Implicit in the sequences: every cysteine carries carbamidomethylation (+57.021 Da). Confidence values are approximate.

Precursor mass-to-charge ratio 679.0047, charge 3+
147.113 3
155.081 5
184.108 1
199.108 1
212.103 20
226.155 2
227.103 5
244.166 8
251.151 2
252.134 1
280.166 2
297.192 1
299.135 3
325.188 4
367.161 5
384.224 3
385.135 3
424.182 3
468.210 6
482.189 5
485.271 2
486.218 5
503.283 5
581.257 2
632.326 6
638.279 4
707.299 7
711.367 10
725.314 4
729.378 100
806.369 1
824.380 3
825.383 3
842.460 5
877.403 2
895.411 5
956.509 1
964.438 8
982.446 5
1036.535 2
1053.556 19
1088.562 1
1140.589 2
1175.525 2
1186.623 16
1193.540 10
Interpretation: GPPGDDVSVASPNIPETGTPK (99%)
Precursor mass error: +0.8 ppm
Bonds covered: 15 of 20
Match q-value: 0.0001
Protein's organism: Mus musculus
Observed mass: 2033.992 Da
Order taken from the database: G1-P2, G4-D5, D6-V7, T17-T19
Fragment matches:
147.11,y1
244.17,y2
503.28,y5
632.33,y6
729.38,y7
842.46,y8
956.51,y9
1053.56,y10
1140.59,y11
155.08,b2
252.13,b3
424.18,b5
638.28,b7
725.31,b8
824.38,b9
895.41,b10
982.45,b11
1193.54,b13
226.16,y2-H2O
384.22,y4-H2O
485.27,y5-H2O
711.37,y7-H2O
1036.54,y10-NH3
707.30,b8-H2O
806.37,b9-H2O
877.40,b10-H2O
964.44,b11-H2O
1175.53,b13-H2O
184.11,int(PN-CO)
199.11,int(TP)
212.10,int(PN)
227.10,int(PE)
299.14,int(SPN)
325.19,int(PNI)
367.16,int(PPGD)
385.14,int(PGDD)
482.19,int(PPGDD)
486.22,int(PETGT)
581.26,int(PPGDDV)

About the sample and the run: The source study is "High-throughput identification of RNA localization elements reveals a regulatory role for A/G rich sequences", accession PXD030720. The origin of the sample is Mus musculus. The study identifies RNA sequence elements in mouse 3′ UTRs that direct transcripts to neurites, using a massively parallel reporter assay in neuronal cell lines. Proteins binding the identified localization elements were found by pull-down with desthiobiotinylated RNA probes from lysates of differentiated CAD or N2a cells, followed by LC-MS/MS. Conditions of this sample: material: RNA pull-down eluate from differentiated neuronal cell lysate; extract: desthiobiotinylated RNA affinity purification. The peptides result from digestion with trypsin. Instrument of acquisition: Q Exactive HF. The software merged each recognised isotope cluster into one peak at charge 1.